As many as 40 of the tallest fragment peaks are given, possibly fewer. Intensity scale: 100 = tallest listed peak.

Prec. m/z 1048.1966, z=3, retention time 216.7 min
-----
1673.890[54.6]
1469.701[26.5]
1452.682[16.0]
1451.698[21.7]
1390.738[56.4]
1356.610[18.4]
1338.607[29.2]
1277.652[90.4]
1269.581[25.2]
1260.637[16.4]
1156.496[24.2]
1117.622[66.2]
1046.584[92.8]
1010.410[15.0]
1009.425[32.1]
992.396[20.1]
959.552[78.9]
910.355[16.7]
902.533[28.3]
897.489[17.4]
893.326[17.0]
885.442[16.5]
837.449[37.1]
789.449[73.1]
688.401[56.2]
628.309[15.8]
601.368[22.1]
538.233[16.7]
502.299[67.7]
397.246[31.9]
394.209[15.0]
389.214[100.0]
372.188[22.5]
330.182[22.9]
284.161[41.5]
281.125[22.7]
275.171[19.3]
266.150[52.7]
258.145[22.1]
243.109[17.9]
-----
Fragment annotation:
y2 +QK 275.171
y3 +N 389.214
y4 +I 502.299
y5 +V 601.368
y6 +S 688.401
y7 +T 789.449
y8 +L 902.533
y9 +G 959.552
y10 +S 1046.584
y11 +A 1117.622
y12 +C[Carbamidomethyl] 1277.652
y13 +L 1390.738
y16 +PSV 1673.890
y16++ 837.449
b5 538.233
b8 +ENE 910.355
b9 +V 1009.425
b10 +F 1156.496
b11 +L 1269.581
b12 +S 1356.610
b13 +L 1469.701
y2-NH3 258.145
y3-NH3 372.188
y12-NH3 1260.637
b9-NH3 992.396
b12-H2O 1338.607
b13-H2O 1451.698
b13-NH3 1452.682
internal NQ 243.109
internal PSV-H2O 266.150
internal PSV 284.161
internal LPSV 397.246
internal PSVLC[Carbamidomethyl]A 628.309
Assignment: GM[Oxidation]YGIENEVFLSLPSVLC[Carbamidomethyl]ASGLTSVINQK, 99%
Modified residues: oxidation on M2 and carbamidomethylation on C18 | Formula: C138H224N34O45S2 | Theoretical neutral mass: 3141.5726 Da | Mass error: -1.5 ppm | Bond coverage: 19 of 28 | Residues whose order the peaks leave open: G1-I5, E6-E8, P14-V16, Q28-K29

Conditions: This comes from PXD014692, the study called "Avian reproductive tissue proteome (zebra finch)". Organism: Taeniopygia guttata. The study characterises the germline-restricted chromosome (GRC) of the zebra finch and tests whether GRC-linked gene paralogs are translated. Testes from seven males and ovaries from two females were analysed by gel-fractionated shotgun proteomics, searching for peptides specific to GRC-linked versus autosomal paralogs. The sample: run type: fraction series; extract: RIPA buffer protein extract, SDS-PAGE in-gel tryptic digest. Proteolysis: trypsin. Fragment spectra were generated by HCD and measured on Q Exactive.